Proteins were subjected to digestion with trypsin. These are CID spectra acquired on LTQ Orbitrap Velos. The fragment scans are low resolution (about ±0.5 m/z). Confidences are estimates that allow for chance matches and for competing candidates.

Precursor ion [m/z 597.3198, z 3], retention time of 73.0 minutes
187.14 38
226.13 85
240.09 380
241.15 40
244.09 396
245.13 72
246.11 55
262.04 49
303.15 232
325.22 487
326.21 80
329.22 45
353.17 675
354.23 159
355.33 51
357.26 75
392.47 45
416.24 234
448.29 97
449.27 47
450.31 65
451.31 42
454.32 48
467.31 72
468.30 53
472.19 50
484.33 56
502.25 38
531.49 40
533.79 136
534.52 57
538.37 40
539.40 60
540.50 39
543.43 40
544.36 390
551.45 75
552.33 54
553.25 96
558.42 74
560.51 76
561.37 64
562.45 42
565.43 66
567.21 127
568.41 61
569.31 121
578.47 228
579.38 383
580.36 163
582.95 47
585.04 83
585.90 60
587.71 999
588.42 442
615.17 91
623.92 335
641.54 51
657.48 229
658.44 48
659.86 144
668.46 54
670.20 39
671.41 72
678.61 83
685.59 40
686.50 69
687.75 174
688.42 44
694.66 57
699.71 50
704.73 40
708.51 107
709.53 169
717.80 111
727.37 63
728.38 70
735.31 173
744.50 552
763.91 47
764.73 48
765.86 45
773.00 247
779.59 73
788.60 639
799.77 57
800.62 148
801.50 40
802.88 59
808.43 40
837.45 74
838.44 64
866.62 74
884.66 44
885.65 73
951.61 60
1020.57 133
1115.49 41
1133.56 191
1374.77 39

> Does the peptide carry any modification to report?
No reportable modification.

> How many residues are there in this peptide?
The peptide is 17 residues long.

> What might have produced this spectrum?
DVGTVAQYADILQIGAR
Probability: 99%

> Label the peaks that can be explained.
244.09 (a3), 303.15 (y3), 329.22 (y6^2), 416.24 (y4), 454.32 (b5-18), 472.19 (b5), 543.43 (b6), 544.36 (y5), 560.51 (y10^2), 567.21 (b11^2), 623.92 (b12^2), 657.48 (y6), 658.44 (y6+i), 659.86 (y12^2), 671.41 (b7), 687.75 (b13^2), 709.53 (y13^2), 735.31 (b14-18^2), 744.50 (b14^2), 773.00 (b15^2), 788.60 (y15^2), 808.43 (b16^2), 885.65 (y8), 1020.57 (b10), 1133.56 (b11), 1374.77 (b13)

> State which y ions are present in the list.
y3, y4, y5, y6, y8, y10, y12, y13 and y15.

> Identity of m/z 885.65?
The ion y8 gives the peak at m/z 885.65; it corresponds to the last 8 residues (DILQIGAR), charge 1+.

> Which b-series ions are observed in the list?
b5, b6, b7, b10, b11, b12, b13, b14, b15 and b16.

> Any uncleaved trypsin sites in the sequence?
Zero.